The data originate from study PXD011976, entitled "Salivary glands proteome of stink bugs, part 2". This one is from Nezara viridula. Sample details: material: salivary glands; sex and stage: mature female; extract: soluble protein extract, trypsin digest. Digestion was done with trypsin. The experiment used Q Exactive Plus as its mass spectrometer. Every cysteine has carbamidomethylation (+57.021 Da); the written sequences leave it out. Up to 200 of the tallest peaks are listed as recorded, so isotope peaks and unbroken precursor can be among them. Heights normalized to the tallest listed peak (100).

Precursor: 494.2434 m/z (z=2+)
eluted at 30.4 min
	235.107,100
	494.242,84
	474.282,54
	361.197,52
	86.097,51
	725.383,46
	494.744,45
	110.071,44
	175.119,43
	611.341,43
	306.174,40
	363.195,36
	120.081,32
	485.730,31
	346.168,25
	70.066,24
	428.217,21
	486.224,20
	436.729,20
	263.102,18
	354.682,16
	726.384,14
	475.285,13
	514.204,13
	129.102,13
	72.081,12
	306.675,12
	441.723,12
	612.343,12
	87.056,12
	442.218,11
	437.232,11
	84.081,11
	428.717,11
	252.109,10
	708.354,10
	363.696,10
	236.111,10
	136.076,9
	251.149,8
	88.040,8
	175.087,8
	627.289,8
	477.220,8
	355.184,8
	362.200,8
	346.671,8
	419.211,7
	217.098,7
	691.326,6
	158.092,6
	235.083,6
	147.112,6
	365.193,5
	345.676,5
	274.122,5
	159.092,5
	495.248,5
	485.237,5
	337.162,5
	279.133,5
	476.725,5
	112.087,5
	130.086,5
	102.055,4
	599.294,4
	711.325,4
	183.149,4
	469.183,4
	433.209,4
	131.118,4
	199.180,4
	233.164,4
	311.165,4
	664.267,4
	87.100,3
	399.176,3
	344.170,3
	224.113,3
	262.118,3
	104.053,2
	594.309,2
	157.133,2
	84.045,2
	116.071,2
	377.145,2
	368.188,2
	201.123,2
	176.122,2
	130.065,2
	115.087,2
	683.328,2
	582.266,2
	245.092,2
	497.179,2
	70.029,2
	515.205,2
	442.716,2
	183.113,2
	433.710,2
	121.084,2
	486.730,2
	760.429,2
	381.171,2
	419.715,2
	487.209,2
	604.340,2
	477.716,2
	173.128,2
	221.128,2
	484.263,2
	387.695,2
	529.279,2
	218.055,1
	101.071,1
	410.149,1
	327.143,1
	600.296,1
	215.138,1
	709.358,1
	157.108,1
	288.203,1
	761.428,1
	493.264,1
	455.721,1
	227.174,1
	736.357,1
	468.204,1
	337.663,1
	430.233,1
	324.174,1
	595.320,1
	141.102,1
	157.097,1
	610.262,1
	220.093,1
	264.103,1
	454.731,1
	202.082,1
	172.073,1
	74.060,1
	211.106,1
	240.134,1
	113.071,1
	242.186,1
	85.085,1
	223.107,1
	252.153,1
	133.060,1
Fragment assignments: y1 +R (175.12); y2 +W (361.20); y3 +L (474.28); y4 +H (611.34); y4++ (306.17); y5 +N (725.38); y5++ (363.20); y6++ +F (436.73); b2 +DF (263.10); b3 +N (377.15); b4 +H (514.20); b5 +L (627.29); y1-H2O (157.11); y1-NH3 (158.09); y2-NH3 (344.17); y4-NH3 (594.31); y5-NH3 (708.35); y5-NH3++ (354.68); y6-NH3++ (428.22); b2-H2O (245.09); b4-NH3 (497.18); b5-NH3 (610.26); a1 (88.04); a2 (235.11); a5 (599.29); p-H2O++ (485.24); p-NH3++ (485.73); p++ (494.24); internal NH-CO (224.11); internal HL (251.15); internal NH (252.11); internal FN (262.12); internal NHL (365.19); internal FNH (399.18); internal HLW (437.23); Imm-L/I (86.10); Imm-N (87.06); Imm-H (110.07); Imm-R-NH3 (112.09); Imm-F (120.08); Imm-W (159.09); Imm-L/I M+1 (87.10); Imm-F M+1 (121.08); y1 M+1 (176.12); a2 M+1 (236.11); internal HL M+1 (252.15); b2 M+1 (264.10); y4++ M+1 (306.68); y5-NH3++ M+1 (355.18); y2 M+1 (362.20); y5++ M+1 (363.70); y6-NH3++ M+1 (428.72); y3 M+1 (475.29); p++ M+1 (494.74); p++ M+2 (495.25); b4 M+1 (515.21); a5 M+1 (600.30); y4 M+1 (612.34); y5-NH3 M+1 (709.36); y5 M+1 (726.38)
ID: DFNHLWR, probability 99%
Mods: none | Monoisotopic mass: 986.4722 Da | Mass error: -0.0 ppm | Intensity explained: 75% | Bonds covered: 6 of 6 | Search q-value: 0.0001 | From protein: Chloride intracellular channel (NEZAVI_LOCUS15233, A0A9P0HUD2) | Protein positions: 153-159 | Precursor neutral mass: 986.472 Da